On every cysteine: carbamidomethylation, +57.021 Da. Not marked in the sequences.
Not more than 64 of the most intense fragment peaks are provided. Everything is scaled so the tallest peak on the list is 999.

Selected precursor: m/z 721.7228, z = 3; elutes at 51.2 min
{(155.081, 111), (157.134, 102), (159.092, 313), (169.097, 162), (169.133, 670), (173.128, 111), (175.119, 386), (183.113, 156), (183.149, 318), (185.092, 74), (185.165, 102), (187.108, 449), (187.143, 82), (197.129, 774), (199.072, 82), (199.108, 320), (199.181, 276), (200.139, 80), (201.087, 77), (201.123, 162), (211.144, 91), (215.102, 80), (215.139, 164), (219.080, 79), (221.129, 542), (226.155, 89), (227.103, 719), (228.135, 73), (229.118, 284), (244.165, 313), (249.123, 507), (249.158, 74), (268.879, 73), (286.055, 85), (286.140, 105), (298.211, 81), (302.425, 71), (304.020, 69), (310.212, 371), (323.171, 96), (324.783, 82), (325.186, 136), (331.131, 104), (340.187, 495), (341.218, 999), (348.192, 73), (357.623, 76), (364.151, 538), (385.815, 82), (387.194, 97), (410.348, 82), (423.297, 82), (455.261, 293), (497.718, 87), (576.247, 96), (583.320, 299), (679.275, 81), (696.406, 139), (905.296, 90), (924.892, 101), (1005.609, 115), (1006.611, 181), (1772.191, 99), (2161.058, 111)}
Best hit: TFDMVGPAPELPVILGANPPK
Reliability: 0.90
Mods: none | Bond coverage: 8 of 20 | Residues whose order the peaks leave open: T1-F2, M4-L11, P12-I14, G16-A17, P20-K21
Fragment matches:
a(2)	221.129
y(2)-H2O	226.155
y(4)²⁺	228.135
y(2)	244.165
b(2)	249.123
int LPV	310.212
int GPAP	323.171
int VGPA	325.186
int PEL	340.187
y(3)	341.218
b(3)	364.151
int LPVI	423.297
y(4)	455.261
b(5)-H2O	576.247
y(6)	583.320
y(7)	696.406
y(10)	1005.609

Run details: Proteolysis was carried out with trypsin. Peptides were fragmented with HCD and the spectra were recorded on Q Exactive.